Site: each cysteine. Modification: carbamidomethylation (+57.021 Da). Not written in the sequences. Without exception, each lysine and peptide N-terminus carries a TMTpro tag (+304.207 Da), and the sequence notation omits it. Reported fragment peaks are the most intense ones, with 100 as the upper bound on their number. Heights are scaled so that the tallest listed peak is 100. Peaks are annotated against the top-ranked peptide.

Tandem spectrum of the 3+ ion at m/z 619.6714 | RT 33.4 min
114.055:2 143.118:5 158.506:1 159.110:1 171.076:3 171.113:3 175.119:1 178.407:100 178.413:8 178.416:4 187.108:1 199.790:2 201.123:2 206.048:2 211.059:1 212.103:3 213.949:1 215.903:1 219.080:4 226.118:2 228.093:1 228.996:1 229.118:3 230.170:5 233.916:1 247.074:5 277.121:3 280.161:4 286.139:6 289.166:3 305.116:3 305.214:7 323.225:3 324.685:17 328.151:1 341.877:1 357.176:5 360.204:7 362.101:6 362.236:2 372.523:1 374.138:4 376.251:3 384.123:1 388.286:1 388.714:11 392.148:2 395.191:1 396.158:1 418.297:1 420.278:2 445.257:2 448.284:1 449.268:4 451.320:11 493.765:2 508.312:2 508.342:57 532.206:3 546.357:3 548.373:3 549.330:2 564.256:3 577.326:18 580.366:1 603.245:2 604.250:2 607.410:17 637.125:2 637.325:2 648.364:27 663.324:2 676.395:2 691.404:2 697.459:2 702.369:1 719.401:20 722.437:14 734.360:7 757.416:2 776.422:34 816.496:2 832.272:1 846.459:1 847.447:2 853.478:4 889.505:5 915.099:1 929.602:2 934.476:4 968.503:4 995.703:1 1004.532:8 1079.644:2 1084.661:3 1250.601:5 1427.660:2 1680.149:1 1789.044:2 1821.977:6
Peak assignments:
* 508.342 = y2
* 776.422 = b6
* 648.364 = b4
* 719.401 = b5
* 577.326 = b3
* 607.410 = y3
* 722.437 = y4
* 451.320 = y1
* 1004.532 = b8
* 305.214 = cleaved tag
* 362.101 = internal DMD
* 286.139 = internal GLD
* 357.176 = internal AGLD
* 889.505 = b7
* 247.074 = internal DM
* 143.118 = internal GL-CO
* 1250.601 = b10
* 853.478 = y5
* 219.080 = internal DM-CO
* 449.268 = b2
* 968.503 = y6
* 229.118 = internal LD
* 171.113 = internal GL
* 549.330 = a3
* 362.236 = b1
* 691.404 = a5
* 201.123 = internal LD-CO
* 702.369 = b5-NH3
Peptide call: GSQAAGLDMDVGK
Confidence: firm
Modifications: only the fixed ones
Intensity explained: 50%
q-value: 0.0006
Species: Homo sapiens
Precursor neutral mass: 1855.992 Da

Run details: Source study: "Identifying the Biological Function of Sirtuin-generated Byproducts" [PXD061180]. The sample derives from Homo sapiens. Proteolysis: trypsin. Fragmentation: HCD; instrument: Orbitrap Fusion Lumos.